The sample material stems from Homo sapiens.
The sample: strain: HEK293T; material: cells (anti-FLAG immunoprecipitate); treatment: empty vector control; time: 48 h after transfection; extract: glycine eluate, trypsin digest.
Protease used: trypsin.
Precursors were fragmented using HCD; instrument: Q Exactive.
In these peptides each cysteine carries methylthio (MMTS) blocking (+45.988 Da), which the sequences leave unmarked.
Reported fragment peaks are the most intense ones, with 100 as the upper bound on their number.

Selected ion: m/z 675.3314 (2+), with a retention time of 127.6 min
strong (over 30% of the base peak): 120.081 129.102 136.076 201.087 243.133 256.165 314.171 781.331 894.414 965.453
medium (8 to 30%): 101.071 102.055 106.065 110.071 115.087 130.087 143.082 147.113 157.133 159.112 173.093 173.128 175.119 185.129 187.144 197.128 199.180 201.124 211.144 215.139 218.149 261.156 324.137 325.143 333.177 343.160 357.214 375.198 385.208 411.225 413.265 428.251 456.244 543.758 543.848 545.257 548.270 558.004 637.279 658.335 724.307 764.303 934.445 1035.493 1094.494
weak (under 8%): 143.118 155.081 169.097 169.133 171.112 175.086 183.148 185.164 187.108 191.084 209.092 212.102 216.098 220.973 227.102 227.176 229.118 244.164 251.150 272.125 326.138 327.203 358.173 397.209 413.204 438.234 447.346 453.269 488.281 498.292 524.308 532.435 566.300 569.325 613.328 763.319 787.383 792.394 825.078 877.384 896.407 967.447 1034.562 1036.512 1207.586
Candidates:
1. AALEALGSCLNNK (99%)
PTMs: only the fixed ones
Molecular formula: C55H96N16O19S2
Explained intensity: 47%
Bonds covered: 11 of 12
From protein: Serine hydroxymethyltransferase, mitochondrial (SHMT2, P34897)
Protein positions: 83-95
Protein's organism: Homo sapiens
Neutral mass: 1348.648 Da
What each peak is:
102.055	Imm-E
115.087	a2
129.102	y1-H2O
130.087	y1-NH3
143.082	b2
147.113	y1
256.165	b3
261.156	y2
314.171	internal ALE
357.214	a4
358.173	y3-NH3
375.198	y3
385.208	b4
428.251	a5
438.234	b5-H2O
456.244	b5
488.281	y4
569.325	b6
637.279	y5
724.307	y6
763.319	y7-H2O
764.303	y7-NH3
781.331	y7
877.384	y8-NH3
894.414	y8
965.453	y9
1094.494	y10
1207.586	y11